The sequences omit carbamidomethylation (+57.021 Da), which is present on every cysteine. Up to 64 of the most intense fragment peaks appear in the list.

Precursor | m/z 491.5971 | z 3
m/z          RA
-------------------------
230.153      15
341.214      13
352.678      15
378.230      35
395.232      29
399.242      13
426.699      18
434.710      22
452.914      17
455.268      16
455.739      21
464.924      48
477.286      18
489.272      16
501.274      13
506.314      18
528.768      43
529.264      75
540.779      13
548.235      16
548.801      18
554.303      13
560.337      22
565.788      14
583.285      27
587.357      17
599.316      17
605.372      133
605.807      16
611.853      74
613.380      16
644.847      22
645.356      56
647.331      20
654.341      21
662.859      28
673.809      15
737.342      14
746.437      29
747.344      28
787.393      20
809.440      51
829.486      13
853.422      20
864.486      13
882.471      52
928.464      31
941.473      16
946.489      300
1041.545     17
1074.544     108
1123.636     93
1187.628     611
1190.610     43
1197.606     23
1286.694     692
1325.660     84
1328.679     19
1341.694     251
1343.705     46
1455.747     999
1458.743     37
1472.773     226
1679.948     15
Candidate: WVLQHGM[+15.9949]PIFTK (very high, 99%)
Modified residues: oxidation on M7; Precursor error: +3.3 ppm; Matched intensity: 51%; Cleavages seen: 7 of 11; Species: Phytophthora nicotianae; Precursor neutral mass: 1471.769 Da; Residues whose order the peaks leave open: G6-M7, P8-I9, F10-K12
Marked peaks: {"230.153": "y2-H2O", "352.678": "b6-NH3^2", "395.232": "y3", "399.242": "b3", "434.710": "b7^2", "528.768": "y9-H2O^2", "529.264": "y9-NH3^2", "587.357": "y5-H2O", "605.372": "y5", "647.331": "b5-NH3", "809.440": "y7", "928.464": "y8-H2O", "946.489": "y8", "1074.544": "y9", "1123.636": "y10-CH4SO", "1187.628": "y10", "1286.694": "y11", "1472.773": "precursor"}

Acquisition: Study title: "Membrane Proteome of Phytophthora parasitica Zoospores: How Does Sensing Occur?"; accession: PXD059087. Origin (species): Phytophthora nicotianae. Sample conditions: material: zoospore flagella membrane fraction; time: zoospore stage; medium: V8 liquid medium, then 2% water agar for 7 days, zoospores released in water; extract: membrane-enriched (Mem-PER), SDS-PAGE gel band in-gel tryptic digest. Digestion of the proteins employed trypsin. What were the spectra measured on? timsTOF Pro.